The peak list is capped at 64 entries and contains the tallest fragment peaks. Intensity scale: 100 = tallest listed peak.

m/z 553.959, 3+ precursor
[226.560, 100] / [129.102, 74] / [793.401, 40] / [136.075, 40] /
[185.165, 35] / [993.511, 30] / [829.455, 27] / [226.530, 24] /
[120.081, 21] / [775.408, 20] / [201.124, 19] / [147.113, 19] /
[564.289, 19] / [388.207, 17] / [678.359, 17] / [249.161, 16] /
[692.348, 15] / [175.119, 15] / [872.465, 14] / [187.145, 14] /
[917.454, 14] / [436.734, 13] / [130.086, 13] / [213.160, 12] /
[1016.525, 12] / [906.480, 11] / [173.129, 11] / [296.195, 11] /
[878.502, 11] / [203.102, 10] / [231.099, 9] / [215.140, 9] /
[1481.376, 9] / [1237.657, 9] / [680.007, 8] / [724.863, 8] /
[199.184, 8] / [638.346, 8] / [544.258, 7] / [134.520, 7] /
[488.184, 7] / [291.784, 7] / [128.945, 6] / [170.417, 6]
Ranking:
  VLGDMKVDEAEQVVK	0.90
Modifications: none
Monoisotopic mass: 1658.8549 Da
Intensity explained: 24%
Cleavages seen: 5 of 14
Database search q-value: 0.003
Observed mass: 1658.855 Da
Order not fixed by the main ion series: V1-L2, G3-K6, D8-Q12
What each peak is: [(147.113, "y1"), (173.129, "y3^2"), (917.454, "y8"), (1016.525, "y9"), (213.160, "b2"), (129.102, "y1-H2O"), (130.086, "y1-NH3"), (185.165, "a2")]

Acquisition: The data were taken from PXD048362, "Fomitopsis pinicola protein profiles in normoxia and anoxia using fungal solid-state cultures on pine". Organism of origin: Fomitopsis pinicola. Proteolysis was carried out with trypsin. Measured on Orbitrap Exploris 480.